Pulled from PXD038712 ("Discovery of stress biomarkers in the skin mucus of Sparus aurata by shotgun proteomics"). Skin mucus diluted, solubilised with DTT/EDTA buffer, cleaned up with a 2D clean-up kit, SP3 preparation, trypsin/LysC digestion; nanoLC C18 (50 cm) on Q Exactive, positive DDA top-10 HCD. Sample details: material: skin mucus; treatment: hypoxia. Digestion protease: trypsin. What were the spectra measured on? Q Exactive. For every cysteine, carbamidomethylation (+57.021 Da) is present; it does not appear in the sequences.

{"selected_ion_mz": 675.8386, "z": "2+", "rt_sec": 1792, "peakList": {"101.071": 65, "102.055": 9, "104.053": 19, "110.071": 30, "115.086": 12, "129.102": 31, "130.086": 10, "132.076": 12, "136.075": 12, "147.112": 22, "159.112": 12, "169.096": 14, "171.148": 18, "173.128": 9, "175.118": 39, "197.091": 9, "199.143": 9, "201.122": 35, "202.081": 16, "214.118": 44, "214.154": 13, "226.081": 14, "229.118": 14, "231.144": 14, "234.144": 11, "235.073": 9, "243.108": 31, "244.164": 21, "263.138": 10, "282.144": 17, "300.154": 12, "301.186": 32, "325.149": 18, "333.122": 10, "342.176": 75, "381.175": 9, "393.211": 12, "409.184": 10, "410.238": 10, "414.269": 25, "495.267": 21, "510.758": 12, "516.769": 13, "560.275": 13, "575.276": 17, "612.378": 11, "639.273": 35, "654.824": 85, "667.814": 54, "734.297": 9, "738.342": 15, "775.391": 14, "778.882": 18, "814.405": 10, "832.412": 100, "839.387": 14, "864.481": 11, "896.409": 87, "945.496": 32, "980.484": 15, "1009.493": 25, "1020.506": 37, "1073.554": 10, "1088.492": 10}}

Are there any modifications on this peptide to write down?
Reportable modification: yes; oxidation on M11.

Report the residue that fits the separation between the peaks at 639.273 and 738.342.
A residue mass of 99.068, that of valine (V), matches the observed gap of 99.069.

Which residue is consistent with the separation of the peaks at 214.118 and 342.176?
The spacing of 128.058 matches glutamine (Q), whose residue mass is 128.059.

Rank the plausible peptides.
VNQIGTVTESM(ox)R, almost certain, 99%

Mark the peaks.
175.118 (y1), 409.184 (y3), 639.273 (y5), 738.342 (y6), 839.387 (y7), 896.409 (y8), 1009.493 (y9), 214.118 (b2), 342.176 (b3), 575.276 (y5-CH4SO), 775.391 (y7-CH4SO), 832.412 (y8-CH4SO), 945.496 (y9-CH4SO), 1073.554 (y10-CH4SO), 560.275 (y10-H2O++), 197.091 (b2-NH3), 325.149 (b3-NH3), 101.071 (imm. Q), 102.055 (imm. E), 104.053 (imm. M)

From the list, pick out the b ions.
b2 and b3.

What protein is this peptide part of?
phosphopyruvate hydratase (eno1b, A0A671XLB5), residues 400 to 411.

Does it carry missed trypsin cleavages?
None.